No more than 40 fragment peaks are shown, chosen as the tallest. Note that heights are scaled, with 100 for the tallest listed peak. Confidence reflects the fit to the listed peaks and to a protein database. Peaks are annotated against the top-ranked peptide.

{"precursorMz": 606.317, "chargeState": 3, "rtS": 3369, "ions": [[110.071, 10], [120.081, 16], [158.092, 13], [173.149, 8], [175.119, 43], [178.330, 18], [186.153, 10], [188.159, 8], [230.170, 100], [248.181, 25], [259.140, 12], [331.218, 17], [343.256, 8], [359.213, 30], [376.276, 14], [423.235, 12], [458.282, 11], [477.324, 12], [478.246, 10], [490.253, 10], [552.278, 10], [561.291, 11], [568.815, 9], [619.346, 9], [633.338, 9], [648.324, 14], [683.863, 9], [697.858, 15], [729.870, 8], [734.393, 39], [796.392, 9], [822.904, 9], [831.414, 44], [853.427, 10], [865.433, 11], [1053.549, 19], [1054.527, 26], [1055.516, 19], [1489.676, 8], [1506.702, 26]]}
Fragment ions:
- y1 +R, 175.119
- y3 +FT, 423.235
- y4 +E, 552.278
- y10^2, 729.870
- b1 +(tmt)-E, 359.213
- b2 +M, 490.253
- b3 +A, 561.291
- b4 +S, 648.324
- b6^2 +MK(tmt), 568.815
- b7^2 +E, 633.338
- b8^2 +E, 697.858
- y1-NH3, 158.092
- y2-NH3, 259.140
- a1, 331.218
- immonium F, 120.081
- tag ion, 230.170
Top candidate: (tmt)-EMASMK(tmt)EEFTR (0.99)
Modified residues: a TMT 6/10/11-plex tag on the N-terminus and a TMT 6/10/11-plex tag on K6 | Elemental formula: C72[13C]8H131N17[15N]2O24S2 | Calculated mass: 1815.9265 Da | Backbone bonds with an ion: 8 of 10 | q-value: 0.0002 | Taxon: Homo sapiens | Measured neutral mass: 1815.929 Da | Residues the ladder does not order: M5-K6, F9-T10
Looks chimeric with: (tmt)-EVFEMATR, 2+, precursor 606.32. Ions: b2 458.282, y4 478.246, b4 734.393, y7 853.427, b5 865.433

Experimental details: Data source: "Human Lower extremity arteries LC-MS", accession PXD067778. Sample from Homo sapiens. Experimental condition: material: lower extremity artery. Proteins were digested with trypsin. The measurements used TripleTOF 5600 as the mass spectrometer and HCD for fragmentation.